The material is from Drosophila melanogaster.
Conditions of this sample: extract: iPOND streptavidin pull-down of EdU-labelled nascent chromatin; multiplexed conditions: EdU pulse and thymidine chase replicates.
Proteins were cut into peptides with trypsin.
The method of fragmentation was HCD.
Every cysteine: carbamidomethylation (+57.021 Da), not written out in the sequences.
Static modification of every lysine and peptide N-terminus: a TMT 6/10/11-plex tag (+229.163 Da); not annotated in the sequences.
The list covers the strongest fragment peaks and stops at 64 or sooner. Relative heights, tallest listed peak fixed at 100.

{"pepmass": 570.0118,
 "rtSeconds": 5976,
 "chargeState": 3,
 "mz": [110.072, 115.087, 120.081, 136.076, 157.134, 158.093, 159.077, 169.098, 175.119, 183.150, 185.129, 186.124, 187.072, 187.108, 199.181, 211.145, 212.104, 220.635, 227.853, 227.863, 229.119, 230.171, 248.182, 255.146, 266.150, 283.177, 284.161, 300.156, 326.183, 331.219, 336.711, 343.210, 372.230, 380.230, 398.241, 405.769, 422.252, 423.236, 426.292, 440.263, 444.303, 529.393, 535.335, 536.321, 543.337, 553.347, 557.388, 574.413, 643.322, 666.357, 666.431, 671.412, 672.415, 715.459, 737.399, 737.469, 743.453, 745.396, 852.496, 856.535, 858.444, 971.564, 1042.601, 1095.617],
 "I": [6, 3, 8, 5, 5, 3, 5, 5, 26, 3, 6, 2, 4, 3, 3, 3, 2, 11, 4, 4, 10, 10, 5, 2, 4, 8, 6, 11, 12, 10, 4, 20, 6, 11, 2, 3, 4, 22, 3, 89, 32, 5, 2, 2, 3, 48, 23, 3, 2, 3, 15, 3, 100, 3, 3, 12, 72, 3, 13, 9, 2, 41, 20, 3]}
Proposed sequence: TLIDALDAILPPAR (0.99)
Modifications: only the fixed ones; Molecular formula: C75[13C]4H135N18[15N]O22; Theoretical neutral mass: 1707.0134 Da; Bonds covered: 12 of 13; Protein's organism: Drosophila melanogaster; Observed mass: 1707.014 Da; Residues the ladder does not order: P12-A13
Fragment annotation: 157.134 -> AL-CO internal; 158.093 -> y1-NH3+; 159.077 -> DA-CO internal; 169.098 -> PA internal; 175.119 -> y1+; 183.150 -> LP-CO internal; 185.129 -> AL internal; 187.072 -> DA internal; 211.145 -> LP internal; 220.635 -> y4++; 229.119 -> ID internal; 230.171 -> whole tag; 266.150 -> PPA internal; 300.156 -> IDA internal; 326.183 -> y3-NH3+; 331.219 -> b1+; 343.210 -> y3+; 422.252 -> y4-H2O+; 423.236 -> y4-NH3+; 426.292 -> b2-H2O+; 440.263 -> y4+; 444.303 -> b2+; 529.393 -> a3+; 536.321 -> y5-NH3+; 553.347 -> y5+; 557.388 -> b3+; 666.431 -> y6+; 672.415 -> b4+; 715.459 -> a5+; 737.469 -> y7+; 743.453 -> b5+; 852.496 -> y8+; 856.535 -> b6+; 971.564 -> b7+; 1042.601 -> b8+